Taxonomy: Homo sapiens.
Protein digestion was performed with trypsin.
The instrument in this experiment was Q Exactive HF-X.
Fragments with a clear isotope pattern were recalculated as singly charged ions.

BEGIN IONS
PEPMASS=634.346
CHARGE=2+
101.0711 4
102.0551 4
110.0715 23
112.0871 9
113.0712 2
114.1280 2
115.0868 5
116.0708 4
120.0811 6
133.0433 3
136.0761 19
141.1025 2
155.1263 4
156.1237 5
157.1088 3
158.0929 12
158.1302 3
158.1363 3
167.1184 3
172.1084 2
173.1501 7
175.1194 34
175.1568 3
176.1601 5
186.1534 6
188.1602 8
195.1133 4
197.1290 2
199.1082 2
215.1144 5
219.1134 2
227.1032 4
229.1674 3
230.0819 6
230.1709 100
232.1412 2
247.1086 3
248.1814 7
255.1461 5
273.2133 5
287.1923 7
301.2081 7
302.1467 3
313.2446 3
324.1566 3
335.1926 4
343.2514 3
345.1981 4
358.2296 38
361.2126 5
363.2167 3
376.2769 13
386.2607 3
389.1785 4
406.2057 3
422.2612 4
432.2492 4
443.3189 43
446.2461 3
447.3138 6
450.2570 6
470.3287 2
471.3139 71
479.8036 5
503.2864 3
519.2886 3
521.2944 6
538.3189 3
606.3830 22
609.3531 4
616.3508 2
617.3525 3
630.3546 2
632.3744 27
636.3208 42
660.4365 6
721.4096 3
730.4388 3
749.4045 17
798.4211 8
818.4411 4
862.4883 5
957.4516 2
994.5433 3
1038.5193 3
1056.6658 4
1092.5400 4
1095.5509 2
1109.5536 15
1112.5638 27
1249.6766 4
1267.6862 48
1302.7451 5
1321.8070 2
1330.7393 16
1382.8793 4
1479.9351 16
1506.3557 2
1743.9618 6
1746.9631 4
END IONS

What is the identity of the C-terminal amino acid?
R, that is, arginine.

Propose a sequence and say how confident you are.
[TMT6plex]-GYADLISSGR
Estimated probability: 99%

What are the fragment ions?
R-17 immonium 112.0871 | Y immonium 136.0761 | y(1)-18 157.1088 | y(1)-17 158.0929 | y(1) 175.1194 | y(2)-17 215.1144 | tag ion 230.1709 | y(2) 232.1412 | b(1) 287.1923 | y(3)-17 302.1467 | y(4)-17 389.1785 | y(4) 406.2057 | a(2) 422.2612 | b(2)-18 432.2492 | b(2) 450.2570 | b(3)-18 503.2864 | y(5) 519.2886 | b(3) 521.2944 | y(6) 632.3744 | b(4) 636.3208 | a(5) 721.4096 | b(5) 749.4045 | y(8) 818.4411 | b(6) 862.4883 | prec 1267.6862

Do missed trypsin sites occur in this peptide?
None were missed.